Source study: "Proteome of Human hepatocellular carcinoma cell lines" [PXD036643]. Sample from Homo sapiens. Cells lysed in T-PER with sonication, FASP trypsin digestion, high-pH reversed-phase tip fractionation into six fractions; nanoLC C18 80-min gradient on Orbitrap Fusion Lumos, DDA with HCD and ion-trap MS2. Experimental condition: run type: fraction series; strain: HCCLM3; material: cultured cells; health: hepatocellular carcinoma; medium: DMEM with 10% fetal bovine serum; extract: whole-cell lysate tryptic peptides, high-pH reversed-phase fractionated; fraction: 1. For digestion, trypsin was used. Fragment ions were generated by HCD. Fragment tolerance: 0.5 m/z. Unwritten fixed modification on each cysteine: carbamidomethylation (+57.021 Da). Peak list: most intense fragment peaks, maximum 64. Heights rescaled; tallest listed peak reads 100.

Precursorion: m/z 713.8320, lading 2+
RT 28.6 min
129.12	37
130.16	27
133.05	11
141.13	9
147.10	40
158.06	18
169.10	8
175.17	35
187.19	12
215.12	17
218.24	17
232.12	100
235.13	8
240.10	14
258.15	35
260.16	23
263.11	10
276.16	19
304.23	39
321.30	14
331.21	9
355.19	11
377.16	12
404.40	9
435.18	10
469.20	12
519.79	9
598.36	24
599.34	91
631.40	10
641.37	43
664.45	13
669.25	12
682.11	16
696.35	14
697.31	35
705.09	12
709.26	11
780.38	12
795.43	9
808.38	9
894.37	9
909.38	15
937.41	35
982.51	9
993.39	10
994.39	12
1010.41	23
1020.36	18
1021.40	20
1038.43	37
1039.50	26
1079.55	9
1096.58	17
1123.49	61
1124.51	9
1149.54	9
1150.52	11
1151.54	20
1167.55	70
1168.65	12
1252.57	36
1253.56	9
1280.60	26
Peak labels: 147.10 (y1); 276.16 (y2); 641.37 (y5); 982.51 (y8); 1096.58 (y9); 1167.55 (y10); 260.16 (b2); 331.21 (b3); 937.41 (b8); 1038.43 (b9); 1151.54 (b10); 1280.60 (b11); 129.12 (y1-H2O); 258.15 (y2-H2O); 1079.55 (y9-NH3); 1149.54 (y10-H2O); 1150.52 (y10-NH3); 669.25 (b6-H2O); 1020.36 (b9-H2O); 1021.40 (b9-NH3); 133.05 (a1); 232.12 (a2); 909.38 (a8); 1010.41 (a9); 705.09 (precursor-H2O++); 1039.50 (b9 isotope); 1168.65 (y10 isotope)
Candidates, best first:
1. CVANNQVETLEK with a sodium ion in place of a proton (+21.982 Da); the site is not settled (0.90)
From protein: Leucine-rich PPR motif-containing protein, mitochondrial (LRPPRC, P42704) | Position in protein: 930-941 | Species: Homo sapiens | Neutral mass: 1425.649 Da